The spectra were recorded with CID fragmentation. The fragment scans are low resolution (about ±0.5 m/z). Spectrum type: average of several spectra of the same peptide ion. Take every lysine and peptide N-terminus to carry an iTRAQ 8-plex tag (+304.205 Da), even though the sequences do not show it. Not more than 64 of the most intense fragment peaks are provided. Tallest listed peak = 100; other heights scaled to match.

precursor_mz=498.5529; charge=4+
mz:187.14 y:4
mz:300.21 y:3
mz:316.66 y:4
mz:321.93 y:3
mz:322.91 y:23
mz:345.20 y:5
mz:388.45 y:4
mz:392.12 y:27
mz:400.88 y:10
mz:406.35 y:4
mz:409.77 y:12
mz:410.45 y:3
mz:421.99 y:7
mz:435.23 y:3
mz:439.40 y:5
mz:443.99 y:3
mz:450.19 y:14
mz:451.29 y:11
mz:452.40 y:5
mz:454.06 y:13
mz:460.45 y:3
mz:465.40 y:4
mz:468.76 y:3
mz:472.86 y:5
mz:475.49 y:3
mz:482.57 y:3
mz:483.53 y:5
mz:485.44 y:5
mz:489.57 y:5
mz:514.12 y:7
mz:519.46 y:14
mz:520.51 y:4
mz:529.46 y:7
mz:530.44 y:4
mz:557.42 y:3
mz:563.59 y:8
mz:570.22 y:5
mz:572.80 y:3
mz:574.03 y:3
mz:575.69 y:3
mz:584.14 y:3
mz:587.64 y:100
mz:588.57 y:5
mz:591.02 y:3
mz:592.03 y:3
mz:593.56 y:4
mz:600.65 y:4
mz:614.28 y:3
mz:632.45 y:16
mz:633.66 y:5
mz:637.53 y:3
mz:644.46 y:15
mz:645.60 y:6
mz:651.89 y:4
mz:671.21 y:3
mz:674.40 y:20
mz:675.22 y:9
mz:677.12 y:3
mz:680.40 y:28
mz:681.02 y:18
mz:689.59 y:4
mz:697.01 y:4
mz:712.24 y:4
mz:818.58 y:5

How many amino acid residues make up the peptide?
A total of 12 residues.

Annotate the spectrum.
y3 (450.19); y5 (644.46); y5^2+ (322.91); y7^2+ (587.64); y7^3+ (392.12); y9^2+ (680.40); y9^3+ (454.06); b1 (406.35); b2 (519.46); b3 (632.45); b4 (689.59); b5 (818.58); b7^2+ (674.40); b2 iso1 (520.51); y5 iso1 (645.60)

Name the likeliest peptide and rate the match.
TLLGEPKPPQFR, high

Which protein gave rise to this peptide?
NADH dehydrogenase [ubiquinone] flavoprotein 2, mitochondrial (At4g02580, O22769), residues 239 to 250.